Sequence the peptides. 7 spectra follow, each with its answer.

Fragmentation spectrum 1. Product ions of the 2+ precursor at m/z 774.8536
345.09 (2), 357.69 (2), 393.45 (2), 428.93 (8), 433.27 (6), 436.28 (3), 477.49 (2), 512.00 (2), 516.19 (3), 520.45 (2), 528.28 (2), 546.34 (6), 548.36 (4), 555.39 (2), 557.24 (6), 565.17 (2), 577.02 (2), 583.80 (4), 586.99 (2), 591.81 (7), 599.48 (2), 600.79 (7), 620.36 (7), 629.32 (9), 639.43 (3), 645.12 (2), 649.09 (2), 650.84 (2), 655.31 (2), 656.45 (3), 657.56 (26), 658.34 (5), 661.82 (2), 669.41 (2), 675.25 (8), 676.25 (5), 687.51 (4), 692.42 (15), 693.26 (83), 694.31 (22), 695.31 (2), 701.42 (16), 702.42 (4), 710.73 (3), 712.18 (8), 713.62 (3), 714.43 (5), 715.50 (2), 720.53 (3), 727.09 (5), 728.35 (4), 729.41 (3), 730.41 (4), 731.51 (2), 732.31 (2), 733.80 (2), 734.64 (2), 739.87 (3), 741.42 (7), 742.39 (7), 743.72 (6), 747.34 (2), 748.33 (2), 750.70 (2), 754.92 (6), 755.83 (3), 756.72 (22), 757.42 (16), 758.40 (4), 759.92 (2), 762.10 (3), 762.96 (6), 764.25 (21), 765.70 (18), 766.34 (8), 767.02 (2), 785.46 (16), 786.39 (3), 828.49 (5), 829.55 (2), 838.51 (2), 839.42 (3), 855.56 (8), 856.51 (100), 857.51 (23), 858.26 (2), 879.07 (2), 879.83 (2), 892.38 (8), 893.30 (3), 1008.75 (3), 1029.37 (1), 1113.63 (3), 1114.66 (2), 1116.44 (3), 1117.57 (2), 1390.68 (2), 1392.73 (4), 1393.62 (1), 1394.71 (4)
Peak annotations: 433.27: b1, 436.28: y5, 520.45: b2, 629.32: a3 or b10 2+, 639.43: b3-H2O, 657.56: b3, 675.25: y7-H2O, 692.42: b12-H2O 2+, 693.26: y7, 694.31: y7 isotope, 701.42: b12 2+, 714.43: b4, 715.50: b4 isotope, 757.42: a5, 764.25: y8, 765.70: p-H2O 2+, 785.46: b5, 786.39: b5 isotope, 828.49: a6, 838.51: b6-H2O, 839.42: b6-NH3, 856.51: b6, 857.51: b6 isotope, 892.38: y10, 893.30: y10 isotope, 1113.63: b8, 1114.66: b8 isotope, 1116.44: y12, 1117.57: y12 isotope
Best candidate: (tmtpro)-QSHGAAPC(cam)SGGSQ(deam)
Estimated confidence: 90%
Monoisotopic mass: 1547.6959 Da
Mass error: -2.1 ppm
Residues whose order the peaks leave open: P7-C8, S9-S12

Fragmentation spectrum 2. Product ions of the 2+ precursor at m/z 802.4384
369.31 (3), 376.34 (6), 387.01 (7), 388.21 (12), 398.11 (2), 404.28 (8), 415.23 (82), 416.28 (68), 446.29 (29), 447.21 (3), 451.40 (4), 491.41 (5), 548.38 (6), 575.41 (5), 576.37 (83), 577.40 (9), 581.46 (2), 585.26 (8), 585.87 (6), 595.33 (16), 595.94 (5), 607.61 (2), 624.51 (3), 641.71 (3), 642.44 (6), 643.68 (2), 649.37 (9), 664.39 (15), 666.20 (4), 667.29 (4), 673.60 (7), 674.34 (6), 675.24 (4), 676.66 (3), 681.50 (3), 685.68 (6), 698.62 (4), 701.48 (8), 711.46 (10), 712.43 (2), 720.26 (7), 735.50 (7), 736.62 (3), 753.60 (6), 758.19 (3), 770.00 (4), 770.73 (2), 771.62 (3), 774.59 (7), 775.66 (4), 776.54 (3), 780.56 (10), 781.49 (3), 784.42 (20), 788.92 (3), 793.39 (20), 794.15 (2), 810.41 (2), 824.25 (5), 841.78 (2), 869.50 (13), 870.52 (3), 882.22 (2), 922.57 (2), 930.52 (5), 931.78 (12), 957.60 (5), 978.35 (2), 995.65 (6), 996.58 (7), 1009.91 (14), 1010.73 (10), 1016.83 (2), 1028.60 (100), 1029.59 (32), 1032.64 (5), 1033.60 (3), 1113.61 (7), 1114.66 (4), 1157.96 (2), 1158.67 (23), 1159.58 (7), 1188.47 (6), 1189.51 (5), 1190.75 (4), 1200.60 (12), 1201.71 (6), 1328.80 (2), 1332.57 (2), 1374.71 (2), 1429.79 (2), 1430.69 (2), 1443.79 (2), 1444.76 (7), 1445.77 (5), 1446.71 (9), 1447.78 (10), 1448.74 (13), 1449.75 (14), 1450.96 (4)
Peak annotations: 376.34: a1, 404.28: b1, 446.29: y4, 447.21: y4 isotope, 548.38: a3, 576.37: b3, 577.40: b3 isotope, 674.34: y6, 784.42: b5-NH3, 793.39: p-H2O 2+, 930.52: b6, 1028.60: y9, 1029.59: y9 isotope, 1158.67: b8, 1159.58: b8 isotope, 1200.60: y11, 1201.71: y11 isotope, 1328.80: b10, 1429.79: b11, 1430.69: b11 isotope
Best candidate: (tmtpro)-VGDPQELN(deam)GITR
Estimated confidence: 95%
Monoisotopic mass: 1602.8538 Da
Mass error: +5.3 ppm
Organism: Homo sapiens
Residues whose order the peaks leave open: G2-D3, P4-E6, L7-N8, G9-I10

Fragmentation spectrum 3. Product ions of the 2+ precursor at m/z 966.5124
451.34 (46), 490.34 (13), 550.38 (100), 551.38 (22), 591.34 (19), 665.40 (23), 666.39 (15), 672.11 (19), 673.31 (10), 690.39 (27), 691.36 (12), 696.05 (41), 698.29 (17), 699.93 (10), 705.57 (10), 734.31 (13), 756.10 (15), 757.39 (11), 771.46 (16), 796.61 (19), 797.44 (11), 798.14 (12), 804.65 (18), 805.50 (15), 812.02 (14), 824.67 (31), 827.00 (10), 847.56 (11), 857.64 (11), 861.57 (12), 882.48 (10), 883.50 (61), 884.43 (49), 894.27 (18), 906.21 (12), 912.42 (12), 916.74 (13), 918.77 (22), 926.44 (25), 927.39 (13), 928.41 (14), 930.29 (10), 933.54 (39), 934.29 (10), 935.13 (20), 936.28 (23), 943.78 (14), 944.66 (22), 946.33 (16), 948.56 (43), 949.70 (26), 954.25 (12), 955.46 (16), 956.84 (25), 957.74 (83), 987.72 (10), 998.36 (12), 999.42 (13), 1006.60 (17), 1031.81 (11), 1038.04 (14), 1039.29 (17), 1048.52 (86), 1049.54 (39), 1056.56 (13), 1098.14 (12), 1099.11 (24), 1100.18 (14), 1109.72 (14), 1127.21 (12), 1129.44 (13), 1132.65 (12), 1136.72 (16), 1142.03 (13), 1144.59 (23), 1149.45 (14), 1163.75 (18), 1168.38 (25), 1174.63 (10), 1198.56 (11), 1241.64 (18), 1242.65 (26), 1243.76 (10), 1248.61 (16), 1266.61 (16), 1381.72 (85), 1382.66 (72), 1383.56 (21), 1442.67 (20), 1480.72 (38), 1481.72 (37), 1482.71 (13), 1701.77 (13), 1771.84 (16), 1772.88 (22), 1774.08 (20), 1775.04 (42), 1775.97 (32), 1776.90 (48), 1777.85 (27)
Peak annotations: 451.34: y1, 490.34: b2, 550.38: y2, 551.38: y2 isotope, 591.34: b3, 665.40: y3, 690.39: b4, 691.36: b4 isotope, 796.61: y4, 797.44: y4 isotope, 883.50: y5, 933.54: b6, 1048.52: b7, 1049.54: b7 isotope, 1241.64: y8, 1248.61: b9-H2O, 1266.61: b9, 1381.72: b10, 1382.66: b10 isotope, 1480.72: b11, 1481.72: b11 isotope
Best candidate: (tmtpro)-GQTVNEDSMDVK(tmtpro) selected as M+1
Estimated confidence: 98%
Monoisotopic mass: 1929.9963 Da
Organism: Homo sapiens
Residues whose order the peaks leave open: G1-Q2, N5-E6

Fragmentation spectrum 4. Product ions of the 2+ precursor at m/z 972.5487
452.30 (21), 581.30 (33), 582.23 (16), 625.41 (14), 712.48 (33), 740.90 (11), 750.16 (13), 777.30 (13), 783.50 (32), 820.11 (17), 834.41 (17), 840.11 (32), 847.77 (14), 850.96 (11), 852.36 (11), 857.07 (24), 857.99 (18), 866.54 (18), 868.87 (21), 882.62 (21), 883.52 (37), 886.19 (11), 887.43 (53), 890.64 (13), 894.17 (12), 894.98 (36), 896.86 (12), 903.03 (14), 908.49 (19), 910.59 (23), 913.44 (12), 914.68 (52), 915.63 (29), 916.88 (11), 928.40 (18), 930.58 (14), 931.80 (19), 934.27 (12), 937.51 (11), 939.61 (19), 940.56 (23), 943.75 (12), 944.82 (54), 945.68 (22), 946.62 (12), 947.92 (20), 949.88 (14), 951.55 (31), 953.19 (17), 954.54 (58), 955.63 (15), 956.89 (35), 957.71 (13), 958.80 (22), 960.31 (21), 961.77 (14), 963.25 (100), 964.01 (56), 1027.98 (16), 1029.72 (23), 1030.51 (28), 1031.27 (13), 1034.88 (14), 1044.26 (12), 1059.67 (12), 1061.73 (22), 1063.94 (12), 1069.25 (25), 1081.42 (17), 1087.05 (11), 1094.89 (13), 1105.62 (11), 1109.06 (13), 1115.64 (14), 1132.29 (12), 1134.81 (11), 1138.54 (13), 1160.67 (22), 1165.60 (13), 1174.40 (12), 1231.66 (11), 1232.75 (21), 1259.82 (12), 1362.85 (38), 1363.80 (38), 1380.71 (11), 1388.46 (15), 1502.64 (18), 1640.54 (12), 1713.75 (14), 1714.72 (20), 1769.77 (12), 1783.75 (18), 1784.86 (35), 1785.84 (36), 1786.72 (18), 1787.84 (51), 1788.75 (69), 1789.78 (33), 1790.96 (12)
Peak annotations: 452.30: b1, 581.30: b2, 582.23: b2 isotope, 625.41: y3, 712.48: y4, 783.50: y5, 882.62: y6, 914.68: b5, 915.63: b5 isotope, 963.25: p-H2O 2+, 1029.72: y7, 1061.73: b6, 1160.67: b7, 1231.66: b8, 1362.85: y10, 1363.80: y10 isotope
Best candidate: (tmtpro)-FEPVHFVASSSK(tmtpro) selected as M+1
Estimated confidence: 99%
Monoisotopic mass: 1942.0809 Da
Organism: Homo sapiens
Residues whose order the peaks leave open: P3-H5, S10-K12

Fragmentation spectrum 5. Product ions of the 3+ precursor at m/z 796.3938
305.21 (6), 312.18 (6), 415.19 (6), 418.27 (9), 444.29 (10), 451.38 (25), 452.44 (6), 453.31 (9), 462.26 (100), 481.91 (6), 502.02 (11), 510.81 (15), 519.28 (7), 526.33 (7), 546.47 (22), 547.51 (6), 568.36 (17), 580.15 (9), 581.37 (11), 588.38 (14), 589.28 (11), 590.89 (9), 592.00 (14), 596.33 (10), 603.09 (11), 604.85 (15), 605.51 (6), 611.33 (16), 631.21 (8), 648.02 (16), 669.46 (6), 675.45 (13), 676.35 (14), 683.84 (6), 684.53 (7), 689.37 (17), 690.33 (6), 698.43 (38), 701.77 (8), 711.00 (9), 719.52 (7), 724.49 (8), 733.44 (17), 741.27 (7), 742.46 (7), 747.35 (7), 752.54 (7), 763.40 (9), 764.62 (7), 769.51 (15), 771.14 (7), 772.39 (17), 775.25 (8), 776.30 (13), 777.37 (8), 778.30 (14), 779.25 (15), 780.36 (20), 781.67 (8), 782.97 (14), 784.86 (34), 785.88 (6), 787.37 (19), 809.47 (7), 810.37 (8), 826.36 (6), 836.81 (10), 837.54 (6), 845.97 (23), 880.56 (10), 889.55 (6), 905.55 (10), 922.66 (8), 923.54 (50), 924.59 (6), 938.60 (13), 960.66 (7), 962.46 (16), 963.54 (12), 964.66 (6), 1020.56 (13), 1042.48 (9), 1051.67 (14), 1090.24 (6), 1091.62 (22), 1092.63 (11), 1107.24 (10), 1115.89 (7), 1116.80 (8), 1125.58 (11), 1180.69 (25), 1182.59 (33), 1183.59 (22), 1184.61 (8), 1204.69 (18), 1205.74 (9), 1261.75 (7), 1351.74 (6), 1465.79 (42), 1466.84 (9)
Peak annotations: 312.18: y2, 418.27: b1, 481.91: y7 2+, 546.47: b2, 547.51: b2 isotope, 588.38: y4, 592.00: y9 2+, 603.09: b8 2+, 675.45: b3, 683.84: y11 2+, 689.37: y5, 690.33: y5 isotope, 905.55: b5, 962.46: y7, 963.54: y7 isotope, 1020.56: b6, 1091.62: b7, 1092.63: b7 isotope, 1125.58: y8, 1182.59: y9, 1183.59: y9 isotope, 1204.69: b8, 1205.74: b8 isotope, 1261.75: b9
Best candidate: (tmtpro)-IQETEDAIGYC(cam)LTFEHR selected as M+1
Estimated confidence: 99%
Monoisotopic mass: 2385.1596 Da
Organism: Homo sapiens
Residues whose order the peaks leave open: T4-E5, C11-L12, F14-E15, H16-R17

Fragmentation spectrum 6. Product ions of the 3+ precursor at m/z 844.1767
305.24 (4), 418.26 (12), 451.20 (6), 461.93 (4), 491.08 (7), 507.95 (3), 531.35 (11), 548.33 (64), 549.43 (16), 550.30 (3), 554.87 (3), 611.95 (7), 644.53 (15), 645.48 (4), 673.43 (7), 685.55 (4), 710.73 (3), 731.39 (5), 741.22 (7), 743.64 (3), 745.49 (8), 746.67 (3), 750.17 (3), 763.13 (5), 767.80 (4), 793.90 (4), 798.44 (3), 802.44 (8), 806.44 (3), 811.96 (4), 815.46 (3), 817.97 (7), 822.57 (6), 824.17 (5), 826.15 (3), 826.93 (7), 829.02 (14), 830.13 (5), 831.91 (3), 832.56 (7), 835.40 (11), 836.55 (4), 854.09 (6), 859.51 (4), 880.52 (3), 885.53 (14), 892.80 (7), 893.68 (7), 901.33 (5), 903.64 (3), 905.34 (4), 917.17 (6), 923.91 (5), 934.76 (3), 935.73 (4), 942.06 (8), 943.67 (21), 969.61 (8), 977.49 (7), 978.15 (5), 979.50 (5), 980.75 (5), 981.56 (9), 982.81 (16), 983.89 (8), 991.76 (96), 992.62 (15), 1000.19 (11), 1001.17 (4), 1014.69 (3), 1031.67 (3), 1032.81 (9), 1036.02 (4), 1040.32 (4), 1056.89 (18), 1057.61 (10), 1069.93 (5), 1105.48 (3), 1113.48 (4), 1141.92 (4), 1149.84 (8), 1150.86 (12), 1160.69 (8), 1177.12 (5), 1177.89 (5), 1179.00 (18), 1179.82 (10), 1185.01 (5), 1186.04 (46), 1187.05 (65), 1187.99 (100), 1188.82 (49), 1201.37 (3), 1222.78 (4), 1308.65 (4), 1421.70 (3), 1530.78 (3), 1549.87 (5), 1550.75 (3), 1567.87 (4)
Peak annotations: 418.26: b1, 451.20: y1, 531.35: b2, 548.33: y2, 549.43: y2 isotope, 644.53: b3, 745.49: b4, 746.67: b4 isotope, 802.44: b5, 885.53: b6-H2O, 903.64: b6, 943.67: y11 2+, 982.81: b12-H2O 2+, 991.76: b12 2+, 1000.19: y12 2+, 1056.89: y13 2+, 1160.69: b8, 1222.78: y5, 1421.70: b10, 1549.87: b11, 1550.75: b11 isotope
Best candidate: (tmtpro)-LLITGTEQFNQK(tmtpro)PK(tmtpro) selected as M+1
Estimated confidence: 90%
Monoisotopic mass: 2528.5148 Da
Organism: Homo sapiens
Residues whose order the peaks leave open: E7-Q8

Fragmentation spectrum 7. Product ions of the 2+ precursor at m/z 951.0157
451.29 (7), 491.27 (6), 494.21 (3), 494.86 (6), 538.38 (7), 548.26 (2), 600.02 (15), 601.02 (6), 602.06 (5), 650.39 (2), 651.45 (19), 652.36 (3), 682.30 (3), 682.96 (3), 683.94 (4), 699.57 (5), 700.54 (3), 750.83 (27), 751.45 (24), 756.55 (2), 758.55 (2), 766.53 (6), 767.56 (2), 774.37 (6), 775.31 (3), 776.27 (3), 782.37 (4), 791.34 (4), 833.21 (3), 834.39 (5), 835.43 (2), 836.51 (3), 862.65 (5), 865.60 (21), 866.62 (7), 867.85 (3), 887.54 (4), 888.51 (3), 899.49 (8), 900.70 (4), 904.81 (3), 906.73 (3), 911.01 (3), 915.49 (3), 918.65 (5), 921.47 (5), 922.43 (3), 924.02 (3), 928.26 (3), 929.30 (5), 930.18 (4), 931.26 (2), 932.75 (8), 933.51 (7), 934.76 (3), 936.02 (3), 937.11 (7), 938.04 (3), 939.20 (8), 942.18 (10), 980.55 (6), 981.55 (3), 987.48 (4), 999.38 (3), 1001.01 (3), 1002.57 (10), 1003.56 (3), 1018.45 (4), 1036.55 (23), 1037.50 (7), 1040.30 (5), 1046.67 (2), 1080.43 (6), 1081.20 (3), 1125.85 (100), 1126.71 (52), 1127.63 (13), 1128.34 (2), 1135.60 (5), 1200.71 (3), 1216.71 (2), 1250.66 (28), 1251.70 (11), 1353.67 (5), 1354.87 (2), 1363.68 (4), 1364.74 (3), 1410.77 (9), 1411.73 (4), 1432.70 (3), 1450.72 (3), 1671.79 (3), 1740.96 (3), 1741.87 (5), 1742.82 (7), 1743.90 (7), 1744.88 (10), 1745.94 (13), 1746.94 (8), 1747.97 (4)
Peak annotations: 451.29: y1, 491.27: b2, 538.38: y2, 548.26: b3, 651.45: y3, 652.36: y3 isotope, 766.53: y4, 767.56: y4 isotope, 774.37: b5, 775.31: b5 isotope, 865.60: y5, 866.62: y5 isotope, 921.47: b6, 922.43: b6 isotope, 942.18: p-H2O 2+, 980.55: y6, 981.55: y6 isotope, 1018.45: b7-H2O, 1036.55: b7, 1037.50: b7 isotope, 1127.63: y7, 1135.60: b8, 1250.66: b9, 1251.70: b9 isotope, 1353.67: y9, 1354.87: y9 isotope, 1363.68: b10, 1364.74: b10 isotope, 1410.77: y10, 1411.73: y10 isotope, 1432.70: b11-H2O, 1450.72: b11
Best candidate: (tmtpro)-GEGPEFDVN(deam)LSK(tmtpro)
Estimated confidence: 99%
Monoisotopic mass: 1900.0075 Da
Mass error: +4.9 ppm
Organism: Homo sapiens
Residues whose order the peaks leave open: G1-E2, P4-E5

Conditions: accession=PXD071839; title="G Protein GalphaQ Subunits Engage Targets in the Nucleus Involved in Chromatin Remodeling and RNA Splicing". organism=Homo sapiens. Proximity labeling screen to identify signaling partners of the G protein alpha subunit Galphaq in HEK293A cells using TurboID fused to wild-type or constitutively active (Q209L) Galphaq, with a plasma membrane-targeted TurboID-CaaX as a non-specific control, each in triplicate. Biotinylated proteins were captured by streptavidin and quantified by TMT10plex multiplexed LC-MS/MS. Conditions of this sample: strain: HEK293A; material: cells; extract: streptavidin pulldown of biotinylated proteins; multiplexed conditions: Galphaq(Q209L)-TurboID, Galphaq(wild type)-TurboID, TurboID-CaaX control. Digested with trypsin. Fragment spectra were generated by CID and measured on Orbitrap Fusion. Fragment masses are of low resolution, good to about 0.5 m/z.